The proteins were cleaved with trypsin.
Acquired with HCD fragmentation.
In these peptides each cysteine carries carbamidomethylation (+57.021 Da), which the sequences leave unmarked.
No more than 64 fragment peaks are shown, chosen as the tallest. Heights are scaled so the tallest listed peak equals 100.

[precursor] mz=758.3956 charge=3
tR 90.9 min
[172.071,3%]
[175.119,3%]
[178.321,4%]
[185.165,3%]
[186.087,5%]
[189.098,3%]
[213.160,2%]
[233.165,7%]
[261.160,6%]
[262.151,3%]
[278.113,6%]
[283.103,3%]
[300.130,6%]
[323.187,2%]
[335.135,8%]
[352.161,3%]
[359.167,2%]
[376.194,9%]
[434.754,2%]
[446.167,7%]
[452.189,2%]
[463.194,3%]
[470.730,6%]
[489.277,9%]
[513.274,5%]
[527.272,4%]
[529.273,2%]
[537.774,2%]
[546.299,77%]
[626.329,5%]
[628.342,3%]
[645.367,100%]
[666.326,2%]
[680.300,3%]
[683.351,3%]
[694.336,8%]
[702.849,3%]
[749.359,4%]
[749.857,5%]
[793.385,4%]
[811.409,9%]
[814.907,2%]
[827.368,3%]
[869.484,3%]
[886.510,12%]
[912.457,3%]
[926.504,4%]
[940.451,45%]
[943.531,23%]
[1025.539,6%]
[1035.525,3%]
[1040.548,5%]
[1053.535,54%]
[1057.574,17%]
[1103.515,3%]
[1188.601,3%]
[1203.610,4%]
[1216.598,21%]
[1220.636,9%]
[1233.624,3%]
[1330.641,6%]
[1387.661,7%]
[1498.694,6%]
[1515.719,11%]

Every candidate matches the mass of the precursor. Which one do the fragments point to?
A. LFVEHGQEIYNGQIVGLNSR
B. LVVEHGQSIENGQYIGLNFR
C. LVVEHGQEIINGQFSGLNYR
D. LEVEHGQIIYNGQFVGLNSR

LFVEHGQEIYNGQIVGLNSR, option A.

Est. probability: 99%
What each peak is: internal NG (172.071) | y1+ (175.119) | internal IV-CO (185.165) | internal GQ (186.087) | internal IV (213.160) | a2+ (233.165) | b2+ (261.160) | y2+ (262.151) | internal YN (278.113) | internal NGQ (300.130) | y6++ (323.187) | internal YNG (335.135) | y3-NH3+ (359.167) | y3+ (376.194) | y8-H2O++ (434.754) | internal EHGQ (452.189) | internal YNGQ (463.194) | b8++ (470.730) | b9++ (527.272) | y5-NH3+ (529.273) | y5+ (546.299) | b5+ (626.329) | y6-NH3+ (628.342) | y6+ (645.367) | b6+ (683.351) | b12++ (694.336) | b13-H2O++ (749.359) | b13-NH3++ (749.857) | b7+ (811.409) | b14++ (814.907) | y8-NH3+ (869.484) | y8+ (886.510) | a8+ (912.457) | y9-NH3+ (926.504) | b8+ (940.451) | y9+ (943.531) | a9+ (1025.539) | b9-H2O+ (1035.525) | y10-NH3+ (1040.548) | b9+ (1053.535) | y10+ (1057.574) | a10+ (1188.601) | y11-NH3+ (1203.610) | b10+ (1216.598) | y11+ (1220.636) | b11+ (1330.641) | b12+ (1387.661) | b13-NH3+ (1498.694) | b13+ (1515.719)